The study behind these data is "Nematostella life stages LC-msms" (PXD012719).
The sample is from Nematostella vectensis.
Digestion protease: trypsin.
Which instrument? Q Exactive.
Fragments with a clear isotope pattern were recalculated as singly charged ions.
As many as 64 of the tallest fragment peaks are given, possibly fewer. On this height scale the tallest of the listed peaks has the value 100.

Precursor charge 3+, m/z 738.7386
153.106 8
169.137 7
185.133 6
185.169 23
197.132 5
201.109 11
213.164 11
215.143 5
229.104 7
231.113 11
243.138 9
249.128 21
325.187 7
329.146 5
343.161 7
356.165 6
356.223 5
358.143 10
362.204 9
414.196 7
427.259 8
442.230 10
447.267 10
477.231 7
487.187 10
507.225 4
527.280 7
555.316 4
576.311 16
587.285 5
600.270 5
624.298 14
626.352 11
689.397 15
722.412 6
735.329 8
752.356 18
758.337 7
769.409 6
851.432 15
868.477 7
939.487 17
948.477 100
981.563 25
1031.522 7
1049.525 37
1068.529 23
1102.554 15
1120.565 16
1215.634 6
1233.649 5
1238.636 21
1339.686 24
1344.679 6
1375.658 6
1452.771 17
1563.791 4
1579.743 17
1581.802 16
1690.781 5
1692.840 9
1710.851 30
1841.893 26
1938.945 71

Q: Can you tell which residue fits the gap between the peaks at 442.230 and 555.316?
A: The spacing of 113.086 matches leucine or isoleucine (L/I), whose residue mass is 113.084.

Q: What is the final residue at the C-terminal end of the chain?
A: Lysine [K].

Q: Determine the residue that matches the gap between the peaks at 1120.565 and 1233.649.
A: Gap of 113.084 observed, consistent with residue mass 113.084 for leucine or isoleucine (L/I).

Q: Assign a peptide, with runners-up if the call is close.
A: IVNDIALIELATPVQFDSAGK, 99%

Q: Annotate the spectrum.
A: 362.204 is y4; 477.231 is y5; 624.298 is y6; 752.356 is y7; 851.432 is y8; 948.477 is y9; 1049.525 is y10; 1120.565 is y11; 1233.649 is y12; 213.164 is b2; 442.230 is b4; 555.316 is b5; 626.352 is b6; 981.563 is b9; 735.329 is y7-NH3; 1031.522 is y10-H2O; 1102.554 is y11-H2O; 1215.634 is y12-H2O; 1344.679 is y13-H2O; 722.412 is b7-NH3; 325.187 is int(PVQ); 329.146 is int(VND); 343.161 is int(NDI); 414.196 is int(NDIA); 427.259 is int(ALIE); 587.285 is int(PVQFD)

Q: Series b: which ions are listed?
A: b2, b4, b5, b6 and b9.

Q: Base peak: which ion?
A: The annotation at m/z 948.477 is y9, which stands for the last 9 residues (PVQFDSAGK), charge 1+.